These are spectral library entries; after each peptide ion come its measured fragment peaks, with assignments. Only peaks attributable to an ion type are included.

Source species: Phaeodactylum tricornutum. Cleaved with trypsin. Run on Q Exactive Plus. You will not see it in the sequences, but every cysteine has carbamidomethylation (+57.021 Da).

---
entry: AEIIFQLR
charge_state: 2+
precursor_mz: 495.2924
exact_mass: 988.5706
mass_to_charge: [789.495, 676.413, 563.329, 416.258, 314.170, 288.203, 276.132, 271.176, 261.160, 233.164, 227.175, 201.087, 199.180, 175.119, 173.092, 158.092, 120.081, 102.055, 101.071, 86.097, 84.045]
ab: [1964, 3076, 3640, 509, 685, 422, 424, 442, 236, 293, 375, 3936, 1011, 1501, 3105, 279, 2864, 1481, 589, 10000, 1042]
assignment: ["y6", "y5", "y4", "y3", "b3", "y2", "int FQ", "y2-NH3", "int IF", "int IF-CO", "int II", "b2", "int II-CO", "y1", "a2", "y1-NH3", "immonium F", "immonium E", "immonium Q", "immonium L/I", "immonium E-H2O"]
Posterior probability: 99%

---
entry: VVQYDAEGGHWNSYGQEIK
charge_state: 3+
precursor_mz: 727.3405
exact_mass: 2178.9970
mass_to_charge: [1375.646, 1124.537, 983.429, 982.926, 938.462, 927.412, 845.879, 824.414, 788.361, 737.385, 688.321, 631.303, 574.319, 371.230, 327.202, 292.128, 279.097, 264.134, 260.196, 228.134, 201.086, 199.144, 187.071, 171.149, 159.091, 159.076]
ab: [837, 2471, 1715, 1279, 2844, 1365, 1332, 1400, 1569, 741, 1066, 809, 1449, 837, 3806, 726, 963, 1411, 2590, 1530, 812, 2957, 772, 10000, 802, 901]
assignment: ["y12", "y9", "y17-NH3 2+ isotope", "y17-NH3 2+", "y8", "y16 2+", "y15 2+", "y7", "y14 2+", "y6", "y12 2+", "y10 2+", "y5", "y3-H2O", "b3", "int QY", "int YD", "int QY-CO", "y2", "int VQ", "int AE", "b2", "int DA", "a2", "immonium W", "int DA-CO"]
Posterior probability: 99%